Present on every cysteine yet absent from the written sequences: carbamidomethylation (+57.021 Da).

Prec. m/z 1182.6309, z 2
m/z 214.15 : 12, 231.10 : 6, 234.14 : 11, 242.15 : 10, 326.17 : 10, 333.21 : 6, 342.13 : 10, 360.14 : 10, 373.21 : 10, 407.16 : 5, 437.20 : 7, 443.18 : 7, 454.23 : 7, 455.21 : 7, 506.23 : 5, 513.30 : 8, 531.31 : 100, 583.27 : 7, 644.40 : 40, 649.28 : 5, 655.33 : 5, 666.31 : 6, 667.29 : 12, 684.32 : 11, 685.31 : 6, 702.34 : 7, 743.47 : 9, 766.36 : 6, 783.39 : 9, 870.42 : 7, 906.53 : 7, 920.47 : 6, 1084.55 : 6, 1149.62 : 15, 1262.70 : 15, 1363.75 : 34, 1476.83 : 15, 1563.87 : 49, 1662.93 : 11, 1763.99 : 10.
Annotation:
234.14	y2
333.21	y3
531.31	y5
644.40	y6
743.47	y7
906.53	y8
1149.62	y10
1262.70	y11
1363.75	y12
1476.83	y13
1563.87	y14
1662.93	y15
1763.99	y16
242.15	b2
702.34	b6
513.30	y5-18
326.17	b3-17
454.23	b4-18
455.21	b4-17
583.27	b5-18
684.32	b6-18
685.31	b6-17
783.39	b7-18
870.42	b8-18
1084.55	b10-18
214.15	a2
231.10	internal TE
342.13	internal TEE-18
360.14	internal TEE
407.16	internal NEY
506.23	internal NEYV
Best match: QLTEETVSLTLNEYVLPTVSK, confident, 99%
Modified residues: none
Formula: C105H174N24O37
Backbone bonds with an ion: 14 of 20
Protein's organism: Saccharomyces cerevisiae
Order not shown by the fragments: Q1-L2, T3-E5, N12-E13, P17-T18, S20-K21

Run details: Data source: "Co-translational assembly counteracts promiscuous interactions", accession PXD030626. Sample source (organism): Saccharomyces cerevisiae. Proteolysis was carried out with trypsin. The instrument in this experiment was Orbitrap Fusion Lumos. Where isotope peaks gave a fragment's charge, it was converted to its singly charged m/z.